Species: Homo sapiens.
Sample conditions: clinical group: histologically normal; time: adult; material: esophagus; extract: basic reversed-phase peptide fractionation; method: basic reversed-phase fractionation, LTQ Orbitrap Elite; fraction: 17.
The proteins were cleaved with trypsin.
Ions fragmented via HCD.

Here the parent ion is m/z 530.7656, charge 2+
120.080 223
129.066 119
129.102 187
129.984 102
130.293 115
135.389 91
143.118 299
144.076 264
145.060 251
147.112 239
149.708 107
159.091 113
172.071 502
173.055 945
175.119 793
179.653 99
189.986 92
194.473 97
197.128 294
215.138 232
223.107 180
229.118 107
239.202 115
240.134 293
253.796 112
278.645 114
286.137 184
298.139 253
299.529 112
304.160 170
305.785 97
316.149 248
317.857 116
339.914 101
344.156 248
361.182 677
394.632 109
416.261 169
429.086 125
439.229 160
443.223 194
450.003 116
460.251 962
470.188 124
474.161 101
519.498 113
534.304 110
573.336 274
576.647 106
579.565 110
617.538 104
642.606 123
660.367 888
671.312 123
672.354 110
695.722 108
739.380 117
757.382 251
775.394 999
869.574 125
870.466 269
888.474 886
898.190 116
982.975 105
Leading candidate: [Carbamyl]-Q[Deamidated]LDSIVGER [very high, 99%]
Calculated monoisotopic mass: 1059.5197 Da; Precursor error: -2.8 ppm; Bond coverage: 8 of 8; Neutral mass: 1059.517 Da; Order not shown by the fragments: none
Peak labels:
mz,ion
145.060,a1
173.055,b1
175.119,y1
229.118,internal-LD
286.137,b2
298.139,internal-LDS-H2O
304.160,y2
316.149,internal-LDS
344.156,y3-NH3
361.182,y3
443.223,y4-NH3
460.251,y4
470.188,b4-H2O
573.336,y5
660.367,y6
775.394,y7
870.466,y8-H2O
888.474,y8